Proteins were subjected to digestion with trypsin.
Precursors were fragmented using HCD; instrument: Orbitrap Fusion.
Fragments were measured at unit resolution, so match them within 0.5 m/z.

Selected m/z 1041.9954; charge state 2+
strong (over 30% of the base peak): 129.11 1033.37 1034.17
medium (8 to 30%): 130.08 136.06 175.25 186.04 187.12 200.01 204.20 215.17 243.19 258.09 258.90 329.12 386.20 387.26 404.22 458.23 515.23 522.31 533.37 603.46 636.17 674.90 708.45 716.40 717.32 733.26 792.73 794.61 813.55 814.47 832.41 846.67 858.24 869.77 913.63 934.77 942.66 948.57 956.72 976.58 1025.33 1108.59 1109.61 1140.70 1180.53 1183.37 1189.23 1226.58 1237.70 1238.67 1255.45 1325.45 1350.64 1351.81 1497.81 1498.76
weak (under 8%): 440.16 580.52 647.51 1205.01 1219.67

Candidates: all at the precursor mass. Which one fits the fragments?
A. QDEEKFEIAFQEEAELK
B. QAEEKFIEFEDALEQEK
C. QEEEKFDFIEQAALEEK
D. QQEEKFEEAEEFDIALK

B.

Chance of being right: 99%
Labelled peaks: 1033.37 (precursor-H2O++); 129.11 (y1-H2O+); 1350.64 (y11+); 1108.59 (y9+); 1497.81 (y12+); 832.41 (y7+); 1109.61 (y9+ 13C); 717.32 (y6+); 1237.70 (y10+); 387.26 (y3-NH3+); 813.55 (y13++); 533.37 (y4+); 458.23 (b4+); 716.40 (b6-NH3+); 1498.76 (y12+ 13C); 846.67 (b7+); 1238.67 (y10+ 13C); 942.66 (y15++); 200.01 (b2+); 1351.81 (y11+ 13C); 733.26 (b6+); 386.20 (y3-H2O+); 329.12 (b3+); 404.22 (y3+); 515.23 (y4-H2O+); 440.16 (b4-H2O+); 1219.67 (y10-H2O+)